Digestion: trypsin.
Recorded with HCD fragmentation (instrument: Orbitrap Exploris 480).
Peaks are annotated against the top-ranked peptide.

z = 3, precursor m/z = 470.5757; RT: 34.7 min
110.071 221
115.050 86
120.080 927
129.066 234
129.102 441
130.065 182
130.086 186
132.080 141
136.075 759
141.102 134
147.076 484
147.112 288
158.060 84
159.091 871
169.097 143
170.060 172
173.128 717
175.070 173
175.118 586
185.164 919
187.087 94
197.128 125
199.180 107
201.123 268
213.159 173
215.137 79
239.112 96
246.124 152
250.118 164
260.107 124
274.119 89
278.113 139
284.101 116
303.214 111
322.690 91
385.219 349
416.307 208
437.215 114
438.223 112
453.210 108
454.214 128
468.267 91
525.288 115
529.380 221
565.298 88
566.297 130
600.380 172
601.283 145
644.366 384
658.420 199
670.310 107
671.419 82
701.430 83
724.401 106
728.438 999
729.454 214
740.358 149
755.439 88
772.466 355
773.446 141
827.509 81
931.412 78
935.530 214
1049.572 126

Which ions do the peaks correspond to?
| m/z | ion |
|---|---|
| 136.075 | Imm-Y |
| 147.076 | a2 |
| 159.091 | Imm-W |
| 175.070 | b2 |
| 175.118 | y1 |
| 303.214 | y2 |
| 468.267 | y7²⁺ |
| 525.288 | y8²⁺ |
| 529.380 | y4 |
| 658.420 | y5 |
| 755.439 | y6-NH3 |
| 772.466 | y6 |
| 935.530 | y7 |
| 1049.572 | y8 |

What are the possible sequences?
SSWNYNEILKR 0.99